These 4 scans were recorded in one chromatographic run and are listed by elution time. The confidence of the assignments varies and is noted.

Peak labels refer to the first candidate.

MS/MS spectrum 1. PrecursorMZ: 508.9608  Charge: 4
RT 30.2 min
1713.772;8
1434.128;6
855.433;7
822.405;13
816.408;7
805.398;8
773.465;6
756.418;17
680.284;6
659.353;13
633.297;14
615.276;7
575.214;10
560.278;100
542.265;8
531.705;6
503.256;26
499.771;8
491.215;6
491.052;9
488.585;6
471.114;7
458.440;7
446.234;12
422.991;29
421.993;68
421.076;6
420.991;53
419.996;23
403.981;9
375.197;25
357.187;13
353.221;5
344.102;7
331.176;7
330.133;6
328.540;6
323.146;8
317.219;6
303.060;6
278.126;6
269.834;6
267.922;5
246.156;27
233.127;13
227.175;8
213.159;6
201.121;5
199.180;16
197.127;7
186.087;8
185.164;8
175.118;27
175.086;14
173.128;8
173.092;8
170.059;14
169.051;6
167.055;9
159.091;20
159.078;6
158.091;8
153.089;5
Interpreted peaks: -
Best match: no confident match

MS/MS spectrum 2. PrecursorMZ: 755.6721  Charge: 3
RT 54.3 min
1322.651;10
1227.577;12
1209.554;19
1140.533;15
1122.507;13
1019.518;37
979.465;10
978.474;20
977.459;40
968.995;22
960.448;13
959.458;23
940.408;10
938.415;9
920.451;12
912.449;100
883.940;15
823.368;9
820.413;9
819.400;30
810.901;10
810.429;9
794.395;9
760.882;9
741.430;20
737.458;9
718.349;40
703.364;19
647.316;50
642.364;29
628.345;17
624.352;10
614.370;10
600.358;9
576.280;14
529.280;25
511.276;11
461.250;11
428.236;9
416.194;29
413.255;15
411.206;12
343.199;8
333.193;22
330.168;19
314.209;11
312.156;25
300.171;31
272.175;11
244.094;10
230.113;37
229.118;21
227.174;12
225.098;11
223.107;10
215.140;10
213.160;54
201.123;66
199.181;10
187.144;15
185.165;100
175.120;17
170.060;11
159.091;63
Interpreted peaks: -
Best match: no peptide assigned

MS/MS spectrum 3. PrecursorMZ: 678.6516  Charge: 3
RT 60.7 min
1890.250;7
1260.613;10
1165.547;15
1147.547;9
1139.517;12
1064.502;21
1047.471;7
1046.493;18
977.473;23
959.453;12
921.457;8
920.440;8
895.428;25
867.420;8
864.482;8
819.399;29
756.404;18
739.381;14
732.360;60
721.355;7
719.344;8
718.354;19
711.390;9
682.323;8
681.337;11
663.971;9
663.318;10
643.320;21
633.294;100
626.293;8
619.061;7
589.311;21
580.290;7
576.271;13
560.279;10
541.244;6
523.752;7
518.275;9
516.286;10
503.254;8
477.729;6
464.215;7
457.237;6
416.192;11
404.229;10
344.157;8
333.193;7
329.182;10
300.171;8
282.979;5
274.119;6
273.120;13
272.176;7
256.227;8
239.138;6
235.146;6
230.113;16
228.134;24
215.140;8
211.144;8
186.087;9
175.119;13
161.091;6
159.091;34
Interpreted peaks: -
Best match: unidentified

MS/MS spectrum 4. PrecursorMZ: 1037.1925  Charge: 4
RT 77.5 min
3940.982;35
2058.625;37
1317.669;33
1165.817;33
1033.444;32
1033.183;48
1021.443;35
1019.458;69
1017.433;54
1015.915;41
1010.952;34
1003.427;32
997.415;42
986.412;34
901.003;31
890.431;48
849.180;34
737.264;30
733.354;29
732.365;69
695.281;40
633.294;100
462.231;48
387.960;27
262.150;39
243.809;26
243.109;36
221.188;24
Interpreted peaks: -
Best match: unidentified

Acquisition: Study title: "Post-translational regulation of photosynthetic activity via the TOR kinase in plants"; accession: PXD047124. Species sampled: Nicotiana benthamiana. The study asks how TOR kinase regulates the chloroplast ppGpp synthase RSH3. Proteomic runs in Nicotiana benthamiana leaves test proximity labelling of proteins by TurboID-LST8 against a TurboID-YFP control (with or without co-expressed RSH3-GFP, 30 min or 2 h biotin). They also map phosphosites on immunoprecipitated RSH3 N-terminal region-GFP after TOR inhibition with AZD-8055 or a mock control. Agroinfiltrated leaves; biotin-labelled proteins enriched on streptavidin beads, or GFP-fusions immunoprecipitated with anti-GFP nanobody beads; on-bead or S-trap trypsin digestion; C18 nanoLC, Q Exactive Plus positive mode, top-10 DDA. Sample details: material: leaf; treatment: biotin labelling; time: 2 h; extract: streptavidin enrichment of biotinylated proteins. Peptides were produced with trypsin as the protease. Frag. method: HCD.